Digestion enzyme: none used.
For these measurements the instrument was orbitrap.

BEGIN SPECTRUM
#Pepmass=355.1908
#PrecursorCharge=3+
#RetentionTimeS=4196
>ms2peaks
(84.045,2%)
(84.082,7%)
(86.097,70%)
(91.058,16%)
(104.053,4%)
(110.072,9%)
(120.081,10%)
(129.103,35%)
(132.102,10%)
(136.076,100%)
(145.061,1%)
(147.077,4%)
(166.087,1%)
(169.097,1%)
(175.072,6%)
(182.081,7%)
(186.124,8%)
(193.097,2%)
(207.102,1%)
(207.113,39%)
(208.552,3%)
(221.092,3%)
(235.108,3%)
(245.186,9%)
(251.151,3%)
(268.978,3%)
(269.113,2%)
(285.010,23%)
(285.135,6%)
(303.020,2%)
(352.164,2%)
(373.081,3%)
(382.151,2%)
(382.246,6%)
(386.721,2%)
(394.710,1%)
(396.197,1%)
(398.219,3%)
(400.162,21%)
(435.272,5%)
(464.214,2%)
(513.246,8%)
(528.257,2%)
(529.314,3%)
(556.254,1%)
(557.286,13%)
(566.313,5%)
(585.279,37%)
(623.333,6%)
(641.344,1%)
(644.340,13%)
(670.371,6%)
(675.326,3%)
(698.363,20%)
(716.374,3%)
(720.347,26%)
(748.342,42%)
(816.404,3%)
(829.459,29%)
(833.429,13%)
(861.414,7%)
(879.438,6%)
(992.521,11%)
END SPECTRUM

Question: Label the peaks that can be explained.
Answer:
132.102 → y1
245.186 → y2
382.246 → y3
529.314 → y4
644.340 → y5
386.721 → y6++
829.459 → y7
992.521 → y8
235.108 → b2
207.113 → a2
186.124 → int(GK)
193.097 → int(YG-CO)
221.092 → int(YG)
251.151 → int(HL)
285.135 → int(FH)
398.219 → int(FHL)
400.162 → int(DFH)
464.214 → int(YGKD)
513.246 → int(DFHL)
528.257 → int(KDFH)
84.082 → imm. K-NH3
86.097 → imm. L/I
110.072 → imm. H
120.081 → imm. F
136.076 → imm. Y

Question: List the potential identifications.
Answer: AYGKDFHLI, secure, 99%